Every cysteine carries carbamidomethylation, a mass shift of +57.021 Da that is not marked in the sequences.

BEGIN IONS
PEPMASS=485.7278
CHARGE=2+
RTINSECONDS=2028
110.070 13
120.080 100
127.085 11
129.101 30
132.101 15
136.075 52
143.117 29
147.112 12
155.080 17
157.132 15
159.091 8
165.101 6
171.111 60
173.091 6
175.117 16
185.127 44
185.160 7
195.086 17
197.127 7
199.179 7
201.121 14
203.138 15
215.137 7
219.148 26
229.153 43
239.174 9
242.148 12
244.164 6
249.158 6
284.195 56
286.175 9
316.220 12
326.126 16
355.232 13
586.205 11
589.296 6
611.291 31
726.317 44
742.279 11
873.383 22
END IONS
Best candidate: GHMMEVGPL
Estimated confidence: 85%
Mods: none | Monoisotopic mass: 969.4412 Da | Precursor mass error: -0.2 ppm | Matched intensity: 15% | Measured neutral mass: 969.441 Da | Residues whose order the peaks leave open: G1-H2, M4-E5
Peak labels:
| m/z | ion |
|---|---|
| 229.15 | y2 |
| 195.09 | b2 |
| 326.13 | b3 |
| 132.10 | y1 |
| 110.07 | H immonium |
| 586.21 | b5 |
| 286.18 | y3 |

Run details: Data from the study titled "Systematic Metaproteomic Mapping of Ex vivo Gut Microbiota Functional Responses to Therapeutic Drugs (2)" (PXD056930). Sample details: organism: human gut metagenome; material: feces (ex vivo cultured gut microbiota). Protease: trypsin. Peptides were fragmented with HCD and the spectra were recorded on Orbitrap Exploris 480.